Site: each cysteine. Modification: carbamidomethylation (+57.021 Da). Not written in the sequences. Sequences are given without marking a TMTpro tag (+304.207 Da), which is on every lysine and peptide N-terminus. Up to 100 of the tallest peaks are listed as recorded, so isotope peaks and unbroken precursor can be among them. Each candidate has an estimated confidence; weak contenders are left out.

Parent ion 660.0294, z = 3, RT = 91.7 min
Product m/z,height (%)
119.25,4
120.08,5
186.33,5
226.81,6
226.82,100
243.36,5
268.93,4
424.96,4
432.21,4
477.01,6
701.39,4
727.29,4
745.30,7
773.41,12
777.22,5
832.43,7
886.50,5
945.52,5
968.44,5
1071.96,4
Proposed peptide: EPGANLFLMAVQDIR
Certainty: 90%
Modified residues: only the fixed ones; Intensity explained: 19%; Bonds covered: 5 of 14; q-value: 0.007; Observed mass: 1977.066 Da; Residues the ladder does not order: E1-N5, A10-R15
Assignments:
- b5, 773.41
- y7, 832.43
- y8, 945.52
- F immonium, 120.08
- b6, 886.50
- y6, 701.39

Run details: Protease: trypsin. Data were collected on Orbitrap Fusion Lumos.